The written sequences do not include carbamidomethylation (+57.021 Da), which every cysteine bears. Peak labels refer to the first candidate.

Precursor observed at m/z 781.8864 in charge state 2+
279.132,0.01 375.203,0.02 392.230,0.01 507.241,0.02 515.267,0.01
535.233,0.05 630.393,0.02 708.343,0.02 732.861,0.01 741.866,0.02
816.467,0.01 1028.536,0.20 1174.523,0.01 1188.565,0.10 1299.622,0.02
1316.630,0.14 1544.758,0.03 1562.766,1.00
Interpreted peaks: y4 = 630.393, y6 = 816.467, y8 = 1028.536, y9 = 1188.565, y10 = 1316.630, y11^2 = 708.343, b3 = 375.203, b4 = 535.233, b10 = 1174.523, a4 = 507.241, prec = 1562.766
Best match: FVQCPDGELQK[hydroxyisobutyryl]R
Match confidence: 85%
Next best: none in contention
Elemental formula: C67H107N19O22S | Theoretical neutral mass: 1561.7559 Da | From protein: RuvB-like 2 (Ruvbl2, Q9WTM5) | Precursor neutral mass: 1561.758 Da | Stretches of unproven order: P5-D6, G7-E8, L9-Q10, K11-R12

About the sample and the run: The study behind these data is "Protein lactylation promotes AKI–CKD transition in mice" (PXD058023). Biological source: Mus musculus. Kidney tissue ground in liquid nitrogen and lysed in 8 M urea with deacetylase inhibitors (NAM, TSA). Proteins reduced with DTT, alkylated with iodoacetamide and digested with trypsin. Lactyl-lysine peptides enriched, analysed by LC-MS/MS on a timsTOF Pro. Recorded for this sample: material: kidney. Digestion: trypsin. Instrument of acquisition: timsTOF Pro. Fragments with a clear isotope pattern were recalculated as singly charged ions.